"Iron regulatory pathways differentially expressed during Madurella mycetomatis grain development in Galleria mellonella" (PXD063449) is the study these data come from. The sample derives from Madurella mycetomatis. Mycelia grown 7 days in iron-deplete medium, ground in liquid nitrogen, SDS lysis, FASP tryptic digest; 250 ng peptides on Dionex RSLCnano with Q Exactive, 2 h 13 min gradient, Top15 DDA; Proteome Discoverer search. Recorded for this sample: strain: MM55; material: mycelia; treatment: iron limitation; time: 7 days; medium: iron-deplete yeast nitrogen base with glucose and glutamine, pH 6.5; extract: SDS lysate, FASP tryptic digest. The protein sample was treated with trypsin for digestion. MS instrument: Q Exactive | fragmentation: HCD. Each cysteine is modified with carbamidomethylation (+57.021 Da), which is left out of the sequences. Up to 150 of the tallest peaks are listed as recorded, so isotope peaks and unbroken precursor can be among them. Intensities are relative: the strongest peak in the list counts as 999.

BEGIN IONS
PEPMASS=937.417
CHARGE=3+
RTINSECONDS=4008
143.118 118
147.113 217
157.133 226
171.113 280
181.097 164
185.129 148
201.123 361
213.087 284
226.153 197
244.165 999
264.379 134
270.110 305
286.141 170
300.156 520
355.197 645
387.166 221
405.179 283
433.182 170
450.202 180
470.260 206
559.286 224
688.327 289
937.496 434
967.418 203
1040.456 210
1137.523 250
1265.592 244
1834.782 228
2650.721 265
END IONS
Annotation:
147.113  y1
244.165  y2
559.286  y4
688.327  y5
1137.523  y9
1265.592  y10
185.129  b2
300.156  b3
470.260  b5
226.153  y2-H2O
355.197  y3-H2O
157.133  a2
143.118  internal-IG-CO
171.113  internal-IG
213.087  internal-DP
270.110  internal-PDG
286.141  internal-DIG
Best candidate: LADIGLGDDQDPDGYQTGYQEWEPK
Posterior probability: 90%
Other possibilities: none
Theoretical neutral mass: 2809.2355 Da
Source protein: Sulfite reductase [NADPH] subunit beta (MMYC01_205688, A0A175W523)
Residues: 911-935
Precursor neutral mass: 2809.229 Da
Order not fixed by the main ion series: L1-A2, I4-G5, L6-Y15, T17-Q20, W22-E23